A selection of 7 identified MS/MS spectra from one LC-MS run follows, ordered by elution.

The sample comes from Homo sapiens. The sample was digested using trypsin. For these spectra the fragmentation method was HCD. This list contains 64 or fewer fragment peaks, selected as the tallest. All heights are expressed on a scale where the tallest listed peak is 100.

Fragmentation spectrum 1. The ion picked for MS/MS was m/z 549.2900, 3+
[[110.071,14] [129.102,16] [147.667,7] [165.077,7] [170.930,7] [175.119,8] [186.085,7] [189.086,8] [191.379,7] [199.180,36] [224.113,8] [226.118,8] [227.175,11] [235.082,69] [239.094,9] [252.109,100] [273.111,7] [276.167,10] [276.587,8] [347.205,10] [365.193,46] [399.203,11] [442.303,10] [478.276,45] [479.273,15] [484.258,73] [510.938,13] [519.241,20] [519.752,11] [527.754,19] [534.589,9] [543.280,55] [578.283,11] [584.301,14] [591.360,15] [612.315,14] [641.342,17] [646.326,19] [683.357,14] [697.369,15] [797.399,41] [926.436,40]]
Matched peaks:
| m/z | ion |
|---|---|
| 110.07 | immonium H |
| 175.12 | y1 |
| 186.09 | NA internal |
| 199.18 | II-CO internal |
| 224.11 | a2 |
| 227.18 | II internal |
| 235.08 | b2-NH3 |
| 252.11 | b2 |
| 276.17 | y2 |
| 347.21 | y3 |
| 365.19 | b3 |
| 399.20 | y7^2+ |
| 478.28 | b4 |
| 484.26 | y4 |
| 510.94 | y13^3+ |
| 519.24 | y9-NH3^2+ |
| 527.75 | y9^2+ |
| 543.28 | precursor-NH3^3+ |
| 584.30 | y10^2+ |
| 591.36 | b5 |
| 612.32 | y5 |
| 683.36 | y6 |
| 797.40 | y7 |
| 926.44 | y8 |
ID: NHIILQENAQHATR picked at isotope +1, probability 0.90
Organism: Homo sapiens
Neutral mass: 1644.848 Da (M+1 peak)

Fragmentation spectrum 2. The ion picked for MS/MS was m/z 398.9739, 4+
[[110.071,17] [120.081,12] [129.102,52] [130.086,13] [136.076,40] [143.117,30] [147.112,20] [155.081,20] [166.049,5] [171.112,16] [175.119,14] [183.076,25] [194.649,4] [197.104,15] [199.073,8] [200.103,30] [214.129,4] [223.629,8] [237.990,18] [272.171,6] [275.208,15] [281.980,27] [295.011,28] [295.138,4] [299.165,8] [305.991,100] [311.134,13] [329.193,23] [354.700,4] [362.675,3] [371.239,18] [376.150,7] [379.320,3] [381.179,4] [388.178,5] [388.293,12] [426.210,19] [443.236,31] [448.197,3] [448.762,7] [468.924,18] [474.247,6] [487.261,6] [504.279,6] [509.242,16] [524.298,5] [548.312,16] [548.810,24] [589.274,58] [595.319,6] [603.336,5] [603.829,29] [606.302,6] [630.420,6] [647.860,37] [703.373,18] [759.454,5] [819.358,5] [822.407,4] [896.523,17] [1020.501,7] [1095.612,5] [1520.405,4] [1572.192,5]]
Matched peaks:
| m/z | ion |
|---|---|
| 110.07 | immonium H |
| 129.10 | y1-H2O |
| 130.09 | y1-NH3 |
| 143.12 | a2 |
| 147.11 | y1 |
| 171.11 | b2 |
| 194.65 | y3^2+ |
| 275.21 | y2 |
| 388.29 | y3 |
| 448.76 | y7^2+ |
| 504.28 | y8-NH3^2+ |
| 548.31 | y9^2+ |
| 603.34 | y10-H2O^2+ |
| 603.83 | y10-NH3^2+ |
| 630.42 | y5 |
| 647.86 | y11^2+ |
| 703.37 | y12-NH3^2+ |
| 759.45 | y6 |
| 896.52 | y7 |
| 1095.61 | y9 |
ID: VAQAQAQHELEIKK, probability 0.99
Organism: Homo sapiens
Neutral mass: 1591.866 Da

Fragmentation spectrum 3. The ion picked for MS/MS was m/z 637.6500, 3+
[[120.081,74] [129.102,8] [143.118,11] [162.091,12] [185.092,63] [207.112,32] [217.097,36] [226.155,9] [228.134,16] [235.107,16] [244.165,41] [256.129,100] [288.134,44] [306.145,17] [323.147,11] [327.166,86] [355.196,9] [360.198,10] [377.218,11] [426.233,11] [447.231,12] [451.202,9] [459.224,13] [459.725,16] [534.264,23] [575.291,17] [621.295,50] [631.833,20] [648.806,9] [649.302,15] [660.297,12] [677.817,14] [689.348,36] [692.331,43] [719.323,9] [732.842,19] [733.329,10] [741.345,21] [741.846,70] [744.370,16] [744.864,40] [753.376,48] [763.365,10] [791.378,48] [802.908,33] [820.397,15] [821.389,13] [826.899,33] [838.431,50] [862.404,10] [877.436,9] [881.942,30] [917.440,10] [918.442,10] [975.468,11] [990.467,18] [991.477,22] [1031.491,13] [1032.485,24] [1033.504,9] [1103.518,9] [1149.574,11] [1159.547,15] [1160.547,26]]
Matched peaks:
| m/z | ion |
|---|---|
| 120.08 | immonium F |
| 129.10 | y1-H2O |
| 207.11 | a2 |
| 217.10 | b2-H2O |
| 226.16 | y2-H2O |
| 235.11 | b2 |
| 244.17 | y2 |
| 288.13 | b3-H2O |
| 306.15 | b3 |
| 355.20 | y3-NH3 |
| 575.29 | y10^2+ |
| 631.83 | y11^2+ |
| 648.81 | b12^2+ |
| 649.30 | b12^2+ iso1 |
| 689.35 | y12^2+ |
| 744.86 | y13-NH3^2+ |
| 753.38 | y13^2+ |
| 802.91 | y14^2+ |
| 838.43 | y15^2+ |
| 881.94 | y16^2+ |
| 917.44 | b9-H2O |
| 918.44 | b9-H2O iso1 |
| 1149.57 | y10 |
| 1159.55 | b11 |
| 1160.55 | b11 iso1 |
ID: FSAVQDISSHSHNKQPK picked at isotope +1, probability 0.90
Organism: Homo sapiens
Neutral mass: 1909.928 Da (M+1 peak)

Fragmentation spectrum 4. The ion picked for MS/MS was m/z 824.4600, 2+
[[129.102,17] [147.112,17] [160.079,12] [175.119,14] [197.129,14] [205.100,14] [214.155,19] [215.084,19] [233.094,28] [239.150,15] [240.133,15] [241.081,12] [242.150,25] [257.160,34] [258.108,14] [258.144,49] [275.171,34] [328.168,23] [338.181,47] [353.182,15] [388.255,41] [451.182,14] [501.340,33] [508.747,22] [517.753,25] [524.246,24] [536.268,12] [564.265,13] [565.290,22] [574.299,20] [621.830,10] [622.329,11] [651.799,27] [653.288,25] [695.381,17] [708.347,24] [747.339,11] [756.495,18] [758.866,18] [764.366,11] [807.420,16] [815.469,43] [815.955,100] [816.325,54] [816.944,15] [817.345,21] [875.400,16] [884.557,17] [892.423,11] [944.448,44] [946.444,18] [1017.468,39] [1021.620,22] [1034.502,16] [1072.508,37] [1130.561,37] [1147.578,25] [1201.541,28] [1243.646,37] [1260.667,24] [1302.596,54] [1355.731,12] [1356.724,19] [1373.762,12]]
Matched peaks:
| m/z | ion |
|---|---|
| 129.10 | y1-H2O |
| 147.11 | y1 |
| 214.16 | a2 |
| 242.15 | b2 |
| 257.16 | y2-H2O |
| 258.11 | QE internal |
| 258.14 | y2-NH3 |
| 275.17 | y2 |
| 353.18 | b3-NH3 |
| 388.26 | y3 |
| 501.34 | y4 |
| 508.75 | b9-H2O^2+ |
| 517.75 | b9^2+ |
| 565.29 | b10-H2O^2+ |
| 574.30 | b10^2+ |
| 621.83 | b11-H2O^2+ |
| 622.33 | b11-NH3^2+ |
| 695.38 | y12-NH3^2+ |
| 747.34 | b6-NH3 |
| 756.50 | y7 |
| 764.37 | b6 |
| 815.96 | precursor-NH3^2+ |
| 875.40 | b7-NH3 |
| 884.56 | y8 |
| 892.42 | b7 |
| 946.44 | b8-NH3 |
| 1017.47 | b9-NH3 |
| 1021.62 | y9 |
| 1034.50 | b9 |
| 1130.56 | b10-NH3 |
| 1147.58 | b10 |
| 1243.65 | b11-NH3 |
| 1260.67 | b11 |
| 1355.73 | b12-H2O |
| 1356.72 | b12-NH3 |
| 1373.76 | b12 |
ID: QIQEQHQAAIIIQK, probability 0.99
Organism: Homo sapiens
Neutral mass: 1646.905 Da

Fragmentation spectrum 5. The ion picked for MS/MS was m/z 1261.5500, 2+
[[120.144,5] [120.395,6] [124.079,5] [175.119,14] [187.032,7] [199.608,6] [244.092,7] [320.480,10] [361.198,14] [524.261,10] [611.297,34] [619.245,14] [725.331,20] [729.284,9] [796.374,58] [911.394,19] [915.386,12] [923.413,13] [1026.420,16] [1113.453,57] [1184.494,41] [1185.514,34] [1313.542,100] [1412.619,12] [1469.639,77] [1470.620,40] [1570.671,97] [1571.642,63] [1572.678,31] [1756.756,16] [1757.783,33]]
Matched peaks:
| m/z | ion |
|---|---|
| 175.12 | y1 |
| 361.20 | y2 |
| 524.26 | y3 |
| 611.30 | y4 |
| 619.25 | b7-H2O |
| 725.33 | y5 |
| 796.37 | y6 |
| 911.39 | y7 |
| 1026.42 | y8 |
| 1113.45 | y9 |
| 1184.49 | y10 |
| 1313.54 | y11 |
| 1412.62 | y12 |
| 1469.64 | y13 |
| 1570.67 | y14 |
| 1756.76 | y16 |
ID: YGSGSGQQSVTGVEASDDANSYWR picked at isotope +1, probability 0.90
Organism: Homo sapiens
Neutral mass: 2521.085 Da (M+1 peak)

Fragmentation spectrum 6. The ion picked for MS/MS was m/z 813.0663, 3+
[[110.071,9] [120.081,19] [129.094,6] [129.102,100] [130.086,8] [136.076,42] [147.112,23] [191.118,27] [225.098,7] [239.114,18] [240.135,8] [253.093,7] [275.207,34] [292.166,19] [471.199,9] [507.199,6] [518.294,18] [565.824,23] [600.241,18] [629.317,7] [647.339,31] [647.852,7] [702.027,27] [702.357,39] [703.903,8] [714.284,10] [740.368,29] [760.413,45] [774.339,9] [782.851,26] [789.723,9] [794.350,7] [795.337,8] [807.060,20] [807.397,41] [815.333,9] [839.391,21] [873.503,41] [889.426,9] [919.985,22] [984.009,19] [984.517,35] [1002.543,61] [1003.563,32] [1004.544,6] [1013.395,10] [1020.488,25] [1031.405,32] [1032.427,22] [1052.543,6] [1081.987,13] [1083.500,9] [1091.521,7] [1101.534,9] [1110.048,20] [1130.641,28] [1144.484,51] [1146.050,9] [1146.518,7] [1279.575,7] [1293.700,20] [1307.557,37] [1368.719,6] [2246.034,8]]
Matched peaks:
| m/z | ion |
|---|---|
| 110.07 | immonium H |
| 120.08 | immonium F |
| 129.10 | y1-H2O |
| 130.09 | y1-NH3 |
| 136.08 | immonium Y |
| 147.11 | y1 |
| 191.12 | a2 |
| 225.10 | DH-CO internal |
| 253.09 | DH internal |
| 275.21 | y2 |
| 292.17 | YK internal |
| 471.20 | b4 |
| 507.20 | b9-H2O^2+ |
| 518.29 | y4 |
| 565.82 | y9^2+ |
| 600.24 | b5 |
| 629.32 | y5-H2O |
| 647.34 | y5 |
| 702.03 | y17^3+ |
| 702.36 | y17^3+ iso1 |
| 703.90 | y11^2+ |
| 714.28 | b6 |
| 740.37 | y18^3+ |
| 760.41 | y6 |
| 774.34 | b13-NH3^2+ |
| 782.85 | b13^2+ |
| 807.06 | precursor-H2O^3+ |
| 807.40 | precursor-NH3^3+ |
| 815.33 | b7 |
| 839.39 | b14^2+ |
| 873.50 | y7 |
| 984.01 | y16^2+ |
| 984.52 | y8-H2O |
| 1002.54 | y8 |
| 1013.40 | b9-H2O |
| 1031.41 | b9 |
| 1052.54 | y17^2+ |
| 1081.99 | b18^2+ |
| 1101.53 | y18-NH3^2+ |
| 1110.05 | y18^2+ |
| 1130.64 | y9 |
| 1144.48 | b10 |
| 1146.05 | b19^2+ |
| 1293.70 | y10 |
| 1307.56 | b11 |
ID: AFDHENTSELYKELLENEKK, probability 0.99
Organism: Homo sapiens
Neutral mass: 2436.177 Da

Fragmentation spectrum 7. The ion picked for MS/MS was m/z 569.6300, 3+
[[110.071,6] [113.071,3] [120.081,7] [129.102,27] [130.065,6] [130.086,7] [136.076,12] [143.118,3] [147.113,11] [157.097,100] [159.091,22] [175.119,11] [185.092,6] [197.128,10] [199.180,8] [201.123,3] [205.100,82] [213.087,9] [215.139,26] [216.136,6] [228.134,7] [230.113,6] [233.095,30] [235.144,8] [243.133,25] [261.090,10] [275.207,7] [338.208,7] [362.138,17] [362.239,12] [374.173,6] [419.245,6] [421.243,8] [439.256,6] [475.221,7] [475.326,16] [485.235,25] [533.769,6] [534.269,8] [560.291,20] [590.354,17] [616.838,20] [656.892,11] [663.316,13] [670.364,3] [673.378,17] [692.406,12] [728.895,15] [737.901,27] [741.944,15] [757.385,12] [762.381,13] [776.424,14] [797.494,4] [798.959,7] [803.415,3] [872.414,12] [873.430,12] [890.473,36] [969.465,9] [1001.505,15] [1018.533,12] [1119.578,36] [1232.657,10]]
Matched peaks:
| m/z | ion |
|---|---|
| 129.10 | y1-H2O |
| 130.09 | y1-NH3 |
| 147.11 | y1 |
| 159.09 | immonium W |
| 197.13 | LT-H2O internal |
| 201.12 | LS internal |
| 205.10 | a2 |
| 215.14 | LT internal |
| 216.14 | SK internal |
| 230.11 | TQ internal |
| 233.10 | b2 |
| 243.13 | EL internal |
| 261.09 | ME internal |
| 275.21 | y2 |
| 362.14 | b3 |
| 362.24 | y3 |
| 374.17 | MEL internal |
| 475.22 | b4 |
| 475.33 | y4 |
| 560.29 | y9^2+ |
| 590.35 | y5 |
| 616.84 | y10^2+ |
| 673.38 | y11^2+ |
| 728.90 | y12-H2O^2+ |
| 737.90 | y12^2+ |
| 776.42 | y6 |
| 803.42 | y13^2+ |
| 890.47 | y7 |
| 1001.51 | y8-NH3 |
| 1018.53 | y8 |
| 1119.58 | y9 |
| 1232.66 | y10 |
ID: TMELLTQNWDLSKK, probability 0.99
Organism: Homo sapiens
Neutral mass: 1705.868 Da